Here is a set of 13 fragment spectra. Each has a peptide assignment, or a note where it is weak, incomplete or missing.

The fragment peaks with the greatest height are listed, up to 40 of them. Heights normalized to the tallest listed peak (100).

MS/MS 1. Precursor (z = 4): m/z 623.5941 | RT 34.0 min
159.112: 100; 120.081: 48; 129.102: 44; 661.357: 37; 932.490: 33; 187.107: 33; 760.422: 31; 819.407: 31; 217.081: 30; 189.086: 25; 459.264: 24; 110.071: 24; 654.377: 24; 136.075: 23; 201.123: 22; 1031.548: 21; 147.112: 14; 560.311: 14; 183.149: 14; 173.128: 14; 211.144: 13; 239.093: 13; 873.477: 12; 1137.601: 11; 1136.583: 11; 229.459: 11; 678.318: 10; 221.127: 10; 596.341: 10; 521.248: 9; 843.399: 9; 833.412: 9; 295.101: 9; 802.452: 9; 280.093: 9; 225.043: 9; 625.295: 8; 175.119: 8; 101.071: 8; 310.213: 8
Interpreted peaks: y_1 +R 175.119, y_4 +GQV 459.264, y_5 +T 560.311, y_6 +T 661.357, y_7 +V 760.422, b_2 +SE 217.081, b_6 625.295, b_11 1136.583, a_2 189.086, Q immonium 101.071, H immonium 110.071
Rank 1: SESIAHILEGVKPGDVVVTTGQVR (90%)
Chemical formula: C108H183N31O36
Calculated mass: 2490.3442 Da
Cleavages seen: 8 of 23
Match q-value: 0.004

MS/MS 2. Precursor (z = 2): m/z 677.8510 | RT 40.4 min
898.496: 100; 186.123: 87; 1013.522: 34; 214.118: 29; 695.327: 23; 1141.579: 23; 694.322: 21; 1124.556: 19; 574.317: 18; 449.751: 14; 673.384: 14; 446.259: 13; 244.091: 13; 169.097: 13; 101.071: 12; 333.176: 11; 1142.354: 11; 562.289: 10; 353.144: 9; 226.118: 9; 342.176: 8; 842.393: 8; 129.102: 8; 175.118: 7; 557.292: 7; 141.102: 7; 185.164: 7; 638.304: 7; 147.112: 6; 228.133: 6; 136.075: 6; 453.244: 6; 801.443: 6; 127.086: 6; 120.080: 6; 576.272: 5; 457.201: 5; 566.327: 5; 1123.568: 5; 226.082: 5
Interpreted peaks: y_1 +K 147.112, y_3 +GE 333.176, y_4 +L 446.259, y_5 +Q 574.317, y_6 +V 673.384, y_7 +Q 801.443, y_8 +P 898.496, y_8++ 449.751, y_9 +D 1013.522, y_10 +Q 1141.579, b_2 +NV 214.118, b_3 +Q 342.176, b_4 +D 457.201, y_1-H2O 129.102, y_5-NH3 557.292, y_10-H2O 1123.568, y_10-NH3 1124.556, y_10-H2O++ 562.289, a_2 186.123, internal-PQ 226.118, internal-VQ 228.133, internal-QD 244.091, internal-PQVQ 453.244, internal-PQVQL 566.327, Q immonium 101.071
Rank 1: NVQDPQVQLGEK (99%)
Chemical formula: C57H95N17O21
Calculated mass: 1353.6888 Da
Cleavages seen: 9 of 11
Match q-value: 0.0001
Source protein: Cytochrome c domain-containing protein (VC_1265, Q9KSJ1)
Protein positions: 325-336

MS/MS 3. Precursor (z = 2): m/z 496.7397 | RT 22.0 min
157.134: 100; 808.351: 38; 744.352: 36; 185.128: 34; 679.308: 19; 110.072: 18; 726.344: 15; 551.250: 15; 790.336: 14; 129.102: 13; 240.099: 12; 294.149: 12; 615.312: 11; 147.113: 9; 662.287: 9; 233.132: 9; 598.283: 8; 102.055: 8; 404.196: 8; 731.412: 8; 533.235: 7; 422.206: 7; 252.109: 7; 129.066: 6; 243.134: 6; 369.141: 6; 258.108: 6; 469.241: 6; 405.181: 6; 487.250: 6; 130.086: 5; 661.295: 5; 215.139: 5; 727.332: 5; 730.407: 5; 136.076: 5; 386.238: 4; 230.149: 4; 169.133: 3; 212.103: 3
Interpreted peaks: y_1 +K 147.113, y_2 +M(+15.99) 294.149, y_3 +Q 422.206, y_4 +E 551.250, y_5 +Q 679.308, y_6 +E 808.351, b_2 +AL 185.128, y_1-H2O 129.102, y_1-NH3 130.086, y_2-CH4SO 230.149, y_3-H2O 404.196, y_3-NH3 405.181, y_4-CH4SO 487.250, y_4-H2O 533.235, y_5-CH4SO 615.312, y_5-H2O 661.295, y_5-NH3 662.287, y_6-CH4SO 744.352, y_6-H2O 790.336, a_2 157.134, internal-LE-CO 215.139, internal-EQ-H2O 240.099, internal-LE 243.134, internal-EQ 258.108, E immonium 102.055
Rank 1: ALEQEQM(+15.99)K (99%)
Chemical formula: C40H69N11O16S
Calculated mass: 991.4644 Da
Cleavages seen: 6 of 7
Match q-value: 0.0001
Source protein: Large ribosomal subunit protein bL19 (rplS, Q9KUF7)
Protein positions: 7-14

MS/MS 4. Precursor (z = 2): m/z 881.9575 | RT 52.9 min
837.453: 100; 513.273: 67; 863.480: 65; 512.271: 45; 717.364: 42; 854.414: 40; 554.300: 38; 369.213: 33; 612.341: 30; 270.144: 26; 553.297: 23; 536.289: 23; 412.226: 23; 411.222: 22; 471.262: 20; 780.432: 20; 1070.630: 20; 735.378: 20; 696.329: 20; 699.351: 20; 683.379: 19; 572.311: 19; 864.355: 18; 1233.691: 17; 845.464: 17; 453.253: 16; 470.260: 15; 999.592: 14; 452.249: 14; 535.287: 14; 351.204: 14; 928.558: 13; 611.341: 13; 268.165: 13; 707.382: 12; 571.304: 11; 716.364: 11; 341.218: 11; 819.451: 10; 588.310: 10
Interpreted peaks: y_8 928.558, y_9 +A 999.592, y_10 +A 1070.630, y_11 +Y 1233.691
Rank 1: QADSQYAATQQGLILR (90%)
Chemical formula: C75H123N23O26
Calculated mass: 1761.9010 Da
Cleavages seen: 4 of 15
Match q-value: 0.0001
Source protein: Outer membrane protein TolC (tolC, Q9K2Y1)
Protein positions: 113-128

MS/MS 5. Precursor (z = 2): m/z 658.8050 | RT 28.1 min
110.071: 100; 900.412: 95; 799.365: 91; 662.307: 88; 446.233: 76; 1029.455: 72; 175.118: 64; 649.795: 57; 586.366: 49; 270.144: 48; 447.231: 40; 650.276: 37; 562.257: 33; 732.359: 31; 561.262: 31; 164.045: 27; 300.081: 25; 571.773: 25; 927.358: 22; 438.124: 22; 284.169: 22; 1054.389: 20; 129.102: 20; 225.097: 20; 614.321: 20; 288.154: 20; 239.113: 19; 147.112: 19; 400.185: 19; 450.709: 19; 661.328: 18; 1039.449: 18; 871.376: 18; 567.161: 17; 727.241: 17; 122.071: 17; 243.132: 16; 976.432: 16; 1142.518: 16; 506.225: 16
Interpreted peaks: y_1 +R 175.118, y_4 +VGD 446.233, y_5 +D 561.262, y_6 +T 662.307, y_7 +H 799.365, y_7++ 400.185, y_8 +T 900.412, y_8++ 450.709, y_9 +E 1029.455, y_10++ +I 571.773, b_3 +SSI 288.154, b_8 871.376, y_9-H2O++ 506.225, b_3-H2O 270.144, p-H2O++ 649.795, internal-TH 239.113, internal-IE 243.132, H immonium 110.071
Rank 1: SSIETHTDVGDR (99%)
Chemical formula: C52H85N17O23
Calculated mass: 1315.6004 Da
Cleavages seen: 8 of 11
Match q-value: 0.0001
Source protein: Uncharacterized protein (VC_1492, Q9KRZ1)
Protein positions: 1102-1113

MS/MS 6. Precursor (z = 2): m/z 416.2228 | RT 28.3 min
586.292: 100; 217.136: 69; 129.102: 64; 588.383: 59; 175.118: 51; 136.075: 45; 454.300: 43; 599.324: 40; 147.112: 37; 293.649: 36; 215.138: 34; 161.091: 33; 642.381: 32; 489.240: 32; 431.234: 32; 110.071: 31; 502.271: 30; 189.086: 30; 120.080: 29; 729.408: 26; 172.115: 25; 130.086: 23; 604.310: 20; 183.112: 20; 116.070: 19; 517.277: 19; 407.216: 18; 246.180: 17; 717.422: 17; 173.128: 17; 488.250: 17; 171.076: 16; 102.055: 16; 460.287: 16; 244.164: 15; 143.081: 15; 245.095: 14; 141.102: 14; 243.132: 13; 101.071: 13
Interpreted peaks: y_1 +K 147.112, y_5 517.277, y_6 +S 604.310, y_1-H2O 129.102, y_1-NH3 130.086, y_6-H2O 586.292, y_6-H2O++ 293.649, a_1 101.071, p-H2O++ 407.216
Rank 1: QVSPAMAK (70%)

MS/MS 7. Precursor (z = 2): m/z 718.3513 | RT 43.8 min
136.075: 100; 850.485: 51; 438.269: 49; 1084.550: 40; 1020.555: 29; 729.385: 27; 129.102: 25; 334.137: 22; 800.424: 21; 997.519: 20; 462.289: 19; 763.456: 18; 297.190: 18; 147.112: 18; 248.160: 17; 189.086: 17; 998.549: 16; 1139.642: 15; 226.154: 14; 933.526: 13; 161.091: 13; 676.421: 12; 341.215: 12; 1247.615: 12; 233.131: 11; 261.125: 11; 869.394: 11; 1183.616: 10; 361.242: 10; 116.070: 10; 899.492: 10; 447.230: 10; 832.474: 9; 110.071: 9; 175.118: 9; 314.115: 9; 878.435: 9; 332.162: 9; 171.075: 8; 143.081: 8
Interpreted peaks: no ion series assigned
Rank 1: unidentified

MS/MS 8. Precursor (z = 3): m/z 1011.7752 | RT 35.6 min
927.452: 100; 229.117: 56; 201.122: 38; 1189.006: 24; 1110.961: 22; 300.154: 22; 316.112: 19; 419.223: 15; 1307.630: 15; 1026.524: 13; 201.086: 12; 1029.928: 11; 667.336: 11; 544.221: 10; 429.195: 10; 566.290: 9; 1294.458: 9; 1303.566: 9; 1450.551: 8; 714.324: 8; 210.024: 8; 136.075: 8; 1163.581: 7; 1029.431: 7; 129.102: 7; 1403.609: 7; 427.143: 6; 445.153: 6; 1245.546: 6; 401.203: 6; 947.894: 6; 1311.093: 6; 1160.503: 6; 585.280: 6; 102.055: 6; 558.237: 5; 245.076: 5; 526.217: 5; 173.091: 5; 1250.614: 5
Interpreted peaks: no ion series assigned
Rank 1: none found

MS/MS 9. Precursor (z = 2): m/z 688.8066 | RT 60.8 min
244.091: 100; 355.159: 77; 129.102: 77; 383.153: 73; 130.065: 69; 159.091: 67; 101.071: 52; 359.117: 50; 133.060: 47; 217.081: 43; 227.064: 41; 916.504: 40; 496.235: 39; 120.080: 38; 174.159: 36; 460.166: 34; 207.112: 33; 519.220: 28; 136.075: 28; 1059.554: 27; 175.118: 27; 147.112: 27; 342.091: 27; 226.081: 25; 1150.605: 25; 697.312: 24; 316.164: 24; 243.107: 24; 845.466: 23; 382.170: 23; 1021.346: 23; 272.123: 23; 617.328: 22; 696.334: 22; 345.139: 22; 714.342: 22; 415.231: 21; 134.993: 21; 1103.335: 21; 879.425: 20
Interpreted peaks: no ion series assigned
Rank 1: unknown

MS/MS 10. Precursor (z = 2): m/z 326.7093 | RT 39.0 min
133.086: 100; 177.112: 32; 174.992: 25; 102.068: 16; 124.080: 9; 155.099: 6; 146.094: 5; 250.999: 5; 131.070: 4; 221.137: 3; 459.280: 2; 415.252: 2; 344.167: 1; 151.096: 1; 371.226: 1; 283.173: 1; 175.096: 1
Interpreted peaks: no ion series assigned
Rank 1: not identified

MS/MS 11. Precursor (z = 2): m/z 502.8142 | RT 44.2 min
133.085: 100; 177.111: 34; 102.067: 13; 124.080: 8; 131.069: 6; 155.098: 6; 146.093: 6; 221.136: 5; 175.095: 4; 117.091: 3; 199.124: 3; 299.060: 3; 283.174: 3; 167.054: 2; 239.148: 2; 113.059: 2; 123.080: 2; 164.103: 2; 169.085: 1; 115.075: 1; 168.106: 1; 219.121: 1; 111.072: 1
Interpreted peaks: no ion series assigned
Rank 1: not identified

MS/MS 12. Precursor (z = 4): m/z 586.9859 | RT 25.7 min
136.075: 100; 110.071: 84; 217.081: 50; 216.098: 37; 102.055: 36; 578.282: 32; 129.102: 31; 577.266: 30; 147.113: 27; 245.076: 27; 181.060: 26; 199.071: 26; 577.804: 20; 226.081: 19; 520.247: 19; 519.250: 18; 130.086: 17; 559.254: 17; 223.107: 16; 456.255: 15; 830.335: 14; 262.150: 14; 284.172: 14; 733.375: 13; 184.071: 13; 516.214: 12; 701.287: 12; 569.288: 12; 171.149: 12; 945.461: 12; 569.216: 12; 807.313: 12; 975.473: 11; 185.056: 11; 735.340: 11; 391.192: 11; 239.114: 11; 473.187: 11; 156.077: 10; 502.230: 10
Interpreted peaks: no ion series assigned
Rank 1: unknown

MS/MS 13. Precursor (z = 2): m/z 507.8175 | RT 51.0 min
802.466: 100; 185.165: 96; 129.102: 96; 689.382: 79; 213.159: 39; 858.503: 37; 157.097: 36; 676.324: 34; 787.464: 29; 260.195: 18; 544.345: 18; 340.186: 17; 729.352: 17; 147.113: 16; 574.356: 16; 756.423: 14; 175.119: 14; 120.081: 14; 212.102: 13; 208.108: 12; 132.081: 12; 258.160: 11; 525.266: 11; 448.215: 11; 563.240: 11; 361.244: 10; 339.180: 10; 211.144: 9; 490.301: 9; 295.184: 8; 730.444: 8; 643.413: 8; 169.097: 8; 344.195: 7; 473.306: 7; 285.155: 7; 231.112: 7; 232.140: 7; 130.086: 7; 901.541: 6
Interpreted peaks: no ion series assigned
Rank 1: unknown

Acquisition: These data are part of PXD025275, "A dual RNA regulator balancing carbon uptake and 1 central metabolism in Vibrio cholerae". Organism: Vibrio cholerae O1 biovar El Tor str. N16961. Anti-FLAG co-immunoprecipitation from mid-log LB cultures; SP3 cleanup, reduction, alkylation, trypsin digestion; nanoLC on Acclaim PepMap C18 (50 cm) coupled to Q Exactive Plus; Proteome Discoverer SequestHT search. Sample details: material: cell lysate immunoprecipitate; genotype: wild type with SPA-tagged vcdP over-expression plasmid; treatment: anti-FLAG pull-down; medium: LB; time: mid-log phase. Digestion protease: trypsin. Measured on Q Exactive Plus (HCD).